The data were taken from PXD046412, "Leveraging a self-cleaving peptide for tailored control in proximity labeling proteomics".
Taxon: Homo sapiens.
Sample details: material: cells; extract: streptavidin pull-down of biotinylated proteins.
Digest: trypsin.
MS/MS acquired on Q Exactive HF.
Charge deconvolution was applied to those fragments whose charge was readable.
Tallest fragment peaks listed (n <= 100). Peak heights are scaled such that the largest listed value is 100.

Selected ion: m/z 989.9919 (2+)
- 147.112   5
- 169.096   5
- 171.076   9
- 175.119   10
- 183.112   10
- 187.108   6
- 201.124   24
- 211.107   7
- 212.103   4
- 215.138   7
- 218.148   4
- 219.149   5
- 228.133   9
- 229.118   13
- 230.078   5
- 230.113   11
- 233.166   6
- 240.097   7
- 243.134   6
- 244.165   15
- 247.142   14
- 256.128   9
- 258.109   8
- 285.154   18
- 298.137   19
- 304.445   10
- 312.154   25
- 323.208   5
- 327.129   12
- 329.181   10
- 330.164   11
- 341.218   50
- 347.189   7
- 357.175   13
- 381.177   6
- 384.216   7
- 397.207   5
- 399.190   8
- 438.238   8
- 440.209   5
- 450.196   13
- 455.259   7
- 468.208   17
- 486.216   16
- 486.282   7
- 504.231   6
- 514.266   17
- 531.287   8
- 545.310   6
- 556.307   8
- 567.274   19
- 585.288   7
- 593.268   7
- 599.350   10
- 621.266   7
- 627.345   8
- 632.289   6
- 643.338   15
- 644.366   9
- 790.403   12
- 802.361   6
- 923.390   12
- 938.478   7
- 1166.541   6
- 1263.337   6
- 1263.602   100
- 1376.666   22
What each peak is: y1 (147.112), y2 (244.165), y3 (341.218), y4 (455.259), y5 (556.307), y6 (643.338), y7 (790.403), y10 (1166.541), y11 (1263.602), y12 (1376.666), b2 (229.118), b3 (330.164), b5 (504.231), y3-H2O (323.208), y4-NH3 (438.238), b2-H2O (211.107), b3-H2O (312.154), b4-H2O (399.190), b5-H2O (486.216), b6-H2O (585.288), a2 (201.124), internal SV-H2O (169.096), internal SV (187.108), internal PN (212.103), internal ND (230.078), internal PND (327.129), internal LPND (440.209), internal FSTN (450.196), internal PNDFF (621.266)
Sequence: EVTSSVLPNDFFSTNPPK [99%]
Modifications: none | Error: +0.4 ppm | Intensity explained: 55% | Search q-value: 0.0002 | From protein: Zinc finger protein 830 (ZNF830, Q96NB3) | Protein positions: 199-216